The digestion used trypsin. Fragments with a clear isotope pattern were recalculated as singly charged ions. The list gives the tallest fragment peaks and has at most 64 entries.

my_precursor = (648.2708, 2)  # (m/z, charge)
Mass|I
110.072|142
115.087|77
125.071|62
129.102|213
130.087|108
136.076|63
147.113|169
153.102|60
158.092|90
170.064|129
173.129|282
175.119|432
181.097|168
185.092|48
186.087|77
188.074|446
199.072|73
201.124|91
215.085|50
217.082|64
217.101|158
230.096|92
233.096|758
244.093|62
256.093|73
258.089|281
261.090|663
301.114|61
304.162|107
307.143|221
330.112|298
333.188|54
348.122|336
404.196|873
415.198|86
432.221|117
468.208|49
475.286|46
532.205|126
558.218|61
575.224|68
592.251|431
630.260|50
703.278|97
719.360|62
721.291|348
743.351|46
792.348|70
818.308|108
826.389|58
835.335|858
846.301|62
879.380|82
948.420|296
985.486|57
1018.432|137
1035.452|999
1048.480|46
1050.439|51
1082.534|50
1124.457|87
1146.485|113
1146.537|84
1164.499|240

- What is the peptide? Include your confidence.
  MESLNEC(cam)QER
Reliability: secure, 99%

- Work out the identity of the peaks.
  158.092	y1-NH3
173.129	int. SL-CO
175.119	y1
199.072	int. ES-H2O
201.124	int. SL
217.082	int. ES
233.096	a2
244.093	int. NE
261.090	b2
304.162	y2
330.112	b3-H2O
348.122	b3
415.198	y3-NH3
432.221	y3
558.218	b5-NH3
575.224	y4-NH3
592.251	y4
703.278	y5-H2O
721.291	y5
818.308	y6-NH3
835.335	y6
948.420	y7
1018.432	y8-NH3
1035.452	y8
1146.485	y9-H2O
1164.499	y9

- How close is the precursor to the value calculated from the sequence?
  The error is -0.9 ppm relative to the theoretical m/z of 648.2714.